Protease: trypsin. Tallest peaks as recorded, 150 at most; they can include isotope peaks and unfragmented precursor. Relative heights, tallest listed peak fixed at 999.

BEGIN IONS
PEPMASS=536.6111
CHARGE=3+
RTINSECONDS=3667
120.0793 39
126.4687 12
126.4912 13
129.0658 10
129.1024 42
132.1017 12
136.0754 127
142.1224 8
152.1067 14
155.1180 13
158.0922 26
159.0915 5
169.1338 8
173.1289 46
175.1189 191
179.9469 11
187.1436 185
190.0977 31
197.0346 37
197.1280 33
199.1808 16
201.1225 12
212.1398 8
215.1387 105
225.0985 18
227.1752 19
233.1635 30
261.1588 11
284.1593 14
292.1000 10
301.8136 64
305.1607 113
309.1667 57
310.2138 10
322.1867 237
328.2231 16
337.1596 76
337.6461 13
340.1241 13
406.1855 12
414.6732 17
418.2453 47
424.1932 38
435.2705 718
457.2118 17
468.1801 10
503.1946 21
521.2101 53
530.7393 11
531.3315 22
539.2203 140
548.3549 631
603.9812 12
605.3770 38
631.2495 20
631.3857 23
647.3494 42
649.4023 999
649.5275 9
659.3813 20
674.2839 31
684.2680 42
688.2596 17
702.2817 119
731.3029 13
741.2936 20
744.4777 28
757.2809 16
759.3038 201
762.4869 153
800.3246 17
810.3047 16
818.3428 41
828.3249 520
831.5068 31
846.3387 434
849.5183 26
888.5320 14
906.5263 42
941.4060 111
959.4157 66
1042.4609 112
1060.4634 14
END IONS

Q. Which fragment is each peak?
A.
175.1189,y1+ +R
322.1867,y2+ +F
435.2705,y3+ +L
548.3549,y4+ +L
649.4023,y5+ +T
762.4869,y6+ +L
849.5183,y7+ +S
129.0658,b2+ +AG
337.1596,b4+ +AH
424.1932,b5+ +S
539.2203,b6+ +D
702.2817,b7+ +Y
759.3038,b8+ +G
846.3387,b9+ +S
959.4157,b10+ +L
1060.4634,b11+ +T
530.7393,b11++
158.0922,y1-NH3+
305.1607,y2-NH3+
418.2453,y3-NH3+
531.3315,y4-NH3+
631.3857,y5-H2O+
744.4777,y6-H2O+
831.5068,y7-H2O+
888.5320,y8-H2O+
406.1855,b5-H2O+
521.2101,b6-H2O+
684.2680,b7-H2O+
741.2936,b8-H2O+
828.3249,b9-H2O+
941.4060,b10-H2O+
1042.4609,b11-H2O+
309.1667,a4+
674.2839,a7+
818.3428,a9+
173.1289,internal SL-CO
187.1436,internal LT-CO
197.1280,internal LT-H2O
199.1808,internal LL-CO
201.1225,internal SL
215.1387,internal LT
225.0985,internal HS
227.1752,internal LL
233.1635,internal LF-CO
261.1588,internal LF
310.2138,internal LTL-H2O
328.2231,internal LTL
340.1241,internal HSD
120.0793,Imm-F
136.0754,Imm-Y

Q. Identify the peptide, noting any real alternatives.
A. AGAHSDYGSLTLLFR
ID confidence: 99%

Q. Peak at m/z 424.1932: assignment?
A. m/z 424.1932 is labelled b5+, which refers to the first 5 residues (AGAHS), charge 1+.